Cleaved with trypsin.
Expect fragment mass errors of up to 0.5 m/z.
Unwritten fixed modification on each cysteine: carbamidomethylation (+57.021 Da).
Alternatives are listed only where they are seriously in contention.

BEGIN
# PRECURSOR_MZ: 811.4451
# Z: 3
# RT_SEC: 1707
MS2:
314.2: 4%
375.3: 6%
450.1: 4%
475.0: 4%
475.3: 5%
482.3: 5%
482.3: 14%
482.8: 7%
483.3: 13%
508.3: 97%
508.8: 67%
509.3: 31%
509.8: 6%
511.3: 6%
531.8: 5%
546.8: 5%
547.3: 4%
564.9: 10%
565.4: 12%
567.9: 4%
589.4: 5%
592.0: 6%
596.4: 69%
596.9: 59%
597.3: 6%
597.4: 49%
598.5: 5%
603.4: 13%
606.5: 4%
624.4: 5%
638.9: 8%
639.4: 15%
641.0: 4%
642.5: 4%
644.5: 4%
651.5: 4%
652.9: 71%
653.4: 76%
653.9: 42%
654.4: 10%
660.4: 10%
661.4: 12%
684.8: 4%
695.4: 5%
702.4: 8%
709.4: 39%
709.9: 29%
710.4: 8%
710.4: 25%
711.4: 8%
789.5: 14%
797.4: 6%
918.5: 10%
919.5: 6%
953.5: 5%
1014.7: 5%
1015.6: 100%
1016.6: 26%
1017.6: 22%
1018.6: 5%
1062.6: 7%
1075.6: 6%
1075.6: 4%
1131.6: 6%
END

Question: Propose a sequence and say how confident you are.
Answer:
#1 VALNDITHVVELLPESIDVLDK	near certain, 99%

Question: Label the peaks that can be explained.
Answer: 375.3 is y3 +LDK, 589.4 is y5 +DV, 702.4 is y6 +I, 789.5 is y7 +S, 918.5 is y8 +E, 1015.6 is y9 +P, 508.3 is y9++, 564.9 is y10++ +L, 603.4 is y16+++, 1131.6 is y20++, 482.3 is b9++, 1062.6 is b10 +V, 531.8 is b10++, 596.4 is b11++ +E, 652.9 is b12++ +L, 709.4 is b13++ +L, 919.5 is y8 M+1, 1016.6 is y9 M+1

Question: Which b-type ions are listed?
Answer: b9, b10, b11, b12 and b13.